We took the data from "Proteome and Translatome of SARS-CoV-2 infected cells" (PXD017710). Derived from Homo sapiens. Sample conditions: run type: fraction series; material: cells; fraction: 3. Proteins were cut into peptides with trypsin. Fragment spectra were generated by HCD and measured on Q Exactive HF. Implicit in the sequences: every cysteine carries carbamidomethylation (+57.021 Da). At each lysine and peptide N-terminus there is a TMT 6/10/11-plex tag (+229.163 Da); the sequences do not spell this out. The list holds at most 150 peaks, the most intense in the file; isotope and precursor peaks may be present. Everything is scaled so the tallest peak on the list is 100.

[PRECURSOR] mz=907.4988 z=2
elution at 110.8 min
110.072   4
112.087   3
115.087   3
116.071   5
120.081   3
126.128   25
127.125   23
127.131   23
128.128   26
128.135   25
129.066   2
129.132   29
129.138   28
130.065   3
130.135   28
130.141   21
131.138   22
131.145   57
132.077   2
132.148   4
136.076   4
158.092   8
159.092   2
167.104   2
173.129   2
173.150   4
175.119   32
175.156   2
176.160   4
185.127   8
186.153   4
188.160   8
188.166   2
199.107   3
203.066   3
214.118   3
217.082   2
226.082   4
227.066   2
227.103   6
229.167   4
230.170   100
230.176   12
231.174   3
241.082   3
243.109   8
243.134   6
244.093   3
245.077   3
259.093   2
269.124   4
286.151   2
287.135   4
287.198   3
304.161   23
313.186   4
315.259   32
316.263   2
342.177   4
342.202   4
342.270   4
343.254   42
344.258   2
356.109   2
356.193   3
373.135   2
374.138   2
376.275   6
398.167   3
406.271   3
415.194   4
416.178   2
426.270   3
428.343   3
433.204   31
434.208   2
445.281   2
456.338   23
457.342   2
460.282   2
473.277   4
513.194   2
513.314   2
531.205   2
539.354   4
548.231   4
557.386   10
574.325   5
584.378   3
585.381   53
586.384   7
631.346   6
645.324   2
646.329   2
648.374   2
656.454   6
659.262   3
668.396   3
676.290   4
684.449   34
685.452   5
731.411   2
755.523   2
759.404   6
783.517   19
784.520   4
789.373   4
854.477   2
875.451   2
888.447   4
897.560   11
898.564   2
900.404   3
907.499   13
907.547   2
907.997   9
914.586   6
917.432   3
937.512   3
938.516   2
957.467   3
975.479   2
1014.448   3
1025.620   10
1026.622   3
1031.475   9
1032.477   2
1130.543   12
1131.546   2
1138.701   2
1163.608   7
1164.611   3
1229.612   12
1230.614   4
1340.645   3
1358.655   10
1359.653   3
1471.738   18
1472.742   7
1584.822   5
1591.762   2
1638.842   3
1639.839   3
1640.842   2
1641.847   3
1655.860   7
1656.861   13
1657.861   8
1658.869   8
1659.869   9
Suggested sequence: ILEVVNQIQDEER [99%]
Mods: only the fixed ones
Formula: C75[13C]4H133N20[15N]O27
Monoisotopic mass: 1812.9784 Da
Precursor error: +2.5 ppm
Bond coverage: 12 of 12
From protein: Endonuclease domain-containing 1 protein (ENDOD1, O94919)
Protein's organism: Homo sapiens
Annotation:
112.087 → imm. R-NH3
126.128 → reporter ion
127.125 → reporter ion
127.131 → reporter ion
128.128 → reporter ion
128.135 → reporter ion
129.132 → reporter ion
129.138 → reporter ion
130.135 → reporter ion
130.141 → reporter ion
131.138 → reporter ion
131.145 → reporter ion
132.148 → reporter ion isotope
158.092 → y1-NH3
175.119 → y1
214.118 → VN internal
217.082 → DE-CO internal
227.066 → DE-H2O internal
230.170 → intact tag
231.174 → intact tag isotope
241.082 → EE-H2O internal
243.109 → NQ internal
243.134 → LE internal
244.093 → QD internal
245.077 → DE internal
259.093 → EE internal
286.151 → y2-H2O
287.135 → y2-NH3
304.161 → y2
313.186 → VVN internal
315.259 → a1
316.263 → a1 isotope
342.177 → VNQ internal
342.202 → LEV internal
343.254 → b1
344.258 → b1 isotope
356.193 → NQI internal
373.135 → QDE internal
415.194 → y3-H2O
416.178 → y3-NH3
428.343 → a2
433.204 → y3
434.208 → y3 isotope
456.338 → b2
457.342 → b2 isotope
531.205 → y4-NH3
548.231 → y4
557.386 → a3
585.381 → b3
586.384 → b3 isotope
656.454 → a4
659.262 → y5-NH3
676.290 → y5
684.449 → b4
685.452 → b4 isotope
755.523 → a5
783.517 → b5
784.520 → b5 isotope
789.373 → y6
897.560 → b6
898.564 → b6 isotope
900.404 → y7-NH3
907.499 → prec++
907.997 → prec++ isotope
917.432 → y7
1014.448 → y8-NH3
1025.620 → b7
1026.622 → b7 isotope
1031.475 → y8
1032.477 → y8 isotope
1130.543 → y9
1131.546 → y9 isotope
1138.701 → b8
1229.612 → y10
1230.614 → y10 isotope
1340.645 → y11-H2O
1358.655 → y11
1359.653 → y11 isotope
1471.738 → y12
1472.742 → y12 isotope